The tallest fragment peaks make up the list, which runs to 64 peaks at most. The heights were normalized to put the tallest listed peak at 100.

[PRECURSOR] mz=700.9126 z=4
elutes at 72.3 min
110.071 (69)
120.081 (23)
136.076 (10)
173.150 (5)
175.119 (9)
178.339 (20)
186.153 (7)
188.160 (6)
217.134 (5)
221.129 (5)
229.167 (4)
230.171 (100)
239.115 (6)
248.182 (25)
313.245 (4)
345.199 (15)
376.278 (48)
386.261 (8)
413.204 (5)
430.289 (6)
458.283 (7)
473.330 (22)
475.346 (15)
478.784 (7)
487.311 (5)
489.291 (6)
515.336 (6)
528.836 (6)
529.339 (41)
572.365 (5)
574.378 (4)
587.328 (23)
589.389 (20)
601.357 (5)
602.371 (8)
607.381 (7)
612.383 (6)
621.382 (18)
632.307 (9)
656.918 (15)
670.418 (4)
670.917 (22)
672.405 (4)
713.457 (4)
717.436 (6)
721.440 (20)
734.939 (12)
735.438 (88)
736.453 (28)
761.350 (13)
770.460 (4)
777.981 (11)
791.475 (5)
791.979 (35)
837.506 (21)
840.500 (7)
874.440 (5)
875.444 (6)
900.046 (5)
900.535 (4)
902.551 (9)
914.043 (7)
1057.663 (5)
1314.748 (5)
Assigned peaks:
ion	m/z
y1	376.28
y2	475.35
y3	589.39
y4	736.45
y5	837.51
b1	345.20
b2	458.28
b3	587.33
b5	1057.66
b5++	529.34
b7++	621.38
b8++	670.92
b9++	735.44
b10++	791.98
b11++	840.50
b12++	914.04
y3-NH3	572.37
y6-H2O++	478.78
y9-NH3	1314.75
a2	430.29
int(HT)	239.12
int(PSVE)	413.20
H immonium	110.07
F immonium	120.08
whole tag	230.17
Best candidate: [+229.1629]-DIEIK[+229.1629]PSVELPFHTFNVK[+229.1629] - very high, 99%
Modified residues: a TMT 6/10/11-plex tag on the N-terminus, a TMT 6/10/11-plex tag on K5 and a TMT 6/10/11-plex tag on K18
Elemental formula: C123[13C]12H213N26[15N]3O34
Calculated monoisotopic mass: 2799.6143 Da
Precursor error: +2.5 ppm
Matched intensity: 66%
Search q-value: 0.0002
From protein: Titin (TTN, Q8WZ42)
Location: 26317-26334
Protein's organism: Homo sapiens
Observed mass: 2799.621 Da

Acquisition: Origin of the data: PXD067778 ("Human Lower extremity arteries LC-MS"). organism=Homo sapiens. The study screens proteins in lower extremity arteries from patients with type 2 diabetes and from non-diabetic controls to find therapeutic targets for diabetic vascular complications. Three diabetic and three control artery samples, obtained at amputation, were labelled with a 6-plex TMT and measured together in repeated injections. Sample conditions: material: lower extremity artery. Protein cleavage by trypsin. Data were collected with HCD fragmentation on TripleTOF 5600.